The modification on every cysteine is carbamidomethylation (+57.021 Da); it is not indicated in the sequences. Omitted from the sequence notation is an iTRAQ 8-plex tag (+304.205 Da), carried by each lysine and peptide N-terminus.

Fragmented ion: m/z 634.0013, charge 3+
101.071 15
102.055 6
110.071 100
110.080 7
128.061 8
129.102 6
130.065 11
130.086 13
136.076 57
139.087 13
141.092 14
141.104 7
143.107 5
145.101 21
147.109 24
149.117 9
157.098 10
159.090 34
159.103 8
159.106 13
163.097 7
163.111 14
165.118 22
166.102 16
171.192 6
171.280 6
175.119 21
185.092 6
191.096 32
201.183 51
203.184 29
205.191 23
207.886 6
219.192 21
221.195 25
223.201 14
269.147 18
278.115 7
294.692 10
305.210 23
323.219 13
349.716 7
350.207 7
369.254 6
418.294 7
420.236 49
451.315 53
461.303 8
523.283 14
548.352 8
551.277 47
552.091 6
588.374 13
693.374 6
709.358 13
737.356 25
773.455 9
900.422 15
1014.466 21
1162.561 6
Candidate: DMWYNLGQHK [near certain, 99%]
Modifications: only the fixed ones
Explained intensity: 47%
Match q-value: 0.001
Observed mass: 1898.982 Da
Peak assignments: 101.071 (imm. Q), 110.071 (imm. H), 136.076 (imm. Y), 159.090 (imm. W), 294.692 (y(2)++), 305.210 (whole tag), 350.207 (y(3)-NH3++), 420.236 (b(1)), 451.315 (y(1)), 523.283 (a(2)), 551.277 (b(2)), 588.374 (y(2)), 709.358 (a(3)), 737.356 (b(3)), 773.455 (y(4)), 900.422 (b(4)), 1014.466 (b(5))

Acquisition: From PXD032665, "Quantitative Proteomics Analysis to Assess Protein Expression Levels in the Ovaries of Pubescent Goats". The sample was sourced from Capra hircus. The sample: strain: Anhui white goat; material: ovary; itraq mix: prepubertal and pubertal ovaries. Protease: trypsin. The experiment used Q Exactive HF as its mass spectrometer.